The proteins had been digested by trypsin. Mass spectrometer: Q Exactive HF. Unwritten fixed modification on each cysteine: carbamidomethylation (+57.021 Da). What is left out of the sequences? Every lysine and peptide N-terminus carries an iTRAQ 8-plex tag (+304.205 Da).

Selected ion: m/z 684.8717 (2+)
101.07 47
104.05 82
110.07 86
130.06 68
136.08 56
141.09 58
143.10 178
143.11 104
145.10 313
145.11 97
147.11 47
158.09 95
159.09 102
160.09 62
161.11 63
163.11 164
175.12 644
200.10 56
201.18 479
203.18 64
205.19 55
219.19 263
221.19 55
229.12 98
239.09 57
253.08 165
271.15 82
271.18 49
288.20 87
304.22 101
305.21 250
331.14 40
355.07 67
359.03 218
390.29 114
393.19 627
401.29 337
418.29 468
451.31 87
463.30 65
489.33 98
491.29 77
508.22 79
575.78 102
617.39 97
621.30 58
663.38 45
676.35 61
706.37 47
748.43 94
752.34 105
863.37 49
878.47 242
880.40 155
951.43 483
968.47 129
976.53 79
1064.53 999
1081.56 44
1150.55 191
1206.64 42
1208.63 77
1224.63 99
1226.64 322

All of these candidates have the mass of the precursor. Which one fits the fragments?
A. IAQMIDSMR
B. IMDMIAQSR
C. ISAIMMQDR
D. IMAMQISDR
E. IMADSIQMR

The answer is A, IAQMIDSMR.

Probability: 99%
Labelled peaks: 101.07 imm. Q; 104.05 imm. M; 158.09 y1-NH3; 175.12 y1; 305.21 whole tag; 331.14 int. AQM; 390.29 a1; 393.19 y3; 418.29 b1; 489.33 b2; 508.22 y4; 617.39 b3; 621.30 y5; 676.35 precursor-NH3++; 748.43 b4; 752.34 y6; 863.37 y7-NH3; 880.40 y7; 951.43 y8; 976.53 b6
Another precursor seems to contribute: WSQFDLLR, charge 2, m/z 684.88; its peaks: 288.20 y2; 401.29 y3; 663.38 y5; 878.47 y7; 968.47 b5; 1081.56 b6